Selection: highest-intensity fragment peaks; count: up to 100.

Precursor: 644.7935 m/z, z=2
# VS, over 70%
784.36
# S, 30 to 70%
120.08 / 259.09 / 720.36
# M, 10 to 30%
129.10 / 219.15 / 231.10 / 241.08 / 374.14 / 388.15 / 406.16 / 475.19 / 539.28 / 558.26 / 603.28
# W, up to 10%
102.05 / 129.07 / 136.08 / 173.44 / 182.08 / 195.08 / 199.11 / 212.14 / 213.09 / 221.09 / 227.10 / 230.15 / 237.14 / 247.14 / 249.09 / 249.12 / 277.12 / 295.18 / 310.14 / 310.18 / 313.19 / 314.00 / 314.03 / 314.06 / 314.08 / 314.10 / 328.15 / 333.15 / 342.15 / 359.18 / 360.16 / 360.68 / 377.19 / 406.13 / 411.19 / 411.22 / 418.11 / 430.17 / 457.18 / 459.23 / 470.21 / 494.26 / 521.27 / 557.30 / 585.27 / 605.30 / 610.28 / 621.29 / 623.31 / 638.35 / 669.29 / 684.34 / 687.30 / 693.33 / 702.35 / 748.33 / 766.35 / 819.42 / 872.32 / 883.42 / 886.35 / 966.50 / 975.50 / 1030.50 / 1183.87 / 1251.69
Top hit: EEFVPEM(+15.99)TKY (confidence 0.99)
Formula: C58H85N11O20S | Calculated mass: 1287.5693 Da | Mass error: +2.4 ppm | Explained intensity: 79% | Cleavages seen: 8 of 9 | Source protein: Dedicator of cytokinesis protein 11 (DOCK11, Q5JSL3) | Protein positions: 623-632 | Species: Homo sapiens | Order not fixed by the main ion series: none
Peak labels:
182.08: y1+ +Y
310.18: y2+ +K
411.22: y3+ +T
558.26: y4+ +M(+15.99)
687.30: y5+ +E
784.36: y6+ +P
883.42: y7+ +V
1030.50: y8+ +F
259.09: b2+ +EE
406.16: b3+ +F
494.26: y4-CH4SO+
623.31: y5-CH4SO+
669.29: y5-H2O+
720.36: y6-CH4SO+
766.35: y6-H2O+
819.42: y7-CH4SO+
966.50: y8-CH4SO+
241.08: b2-H2O+
388.15: b3-H2O+
102.05: a1+
231.10: a2+
199.11: int. PE-CO
212.14: int. TK-H2O
219.15: int. FV-CO
221.09: int. M(+15.99)T-CO
227.10: int. PE
230.15: int. TK
247.14: int. FV
249.09: int. M(+15.99)T
249.12: int. EF-CO
277.12: int. EF
359.18: int. M(+15.99)TK-H2O
374.14: int. PEM(+15.99)
377.19: int. M(+15.99)TK
475.19: int. PEM(+15.99)T
603.28: int. PEM(+15.99)TK
120.08: immonium F
136.08: immonium Y

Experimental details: The specimen is from Homo sapiens. Digestion enzyme: none used. These spectra were measured on Orbitrap Fusion.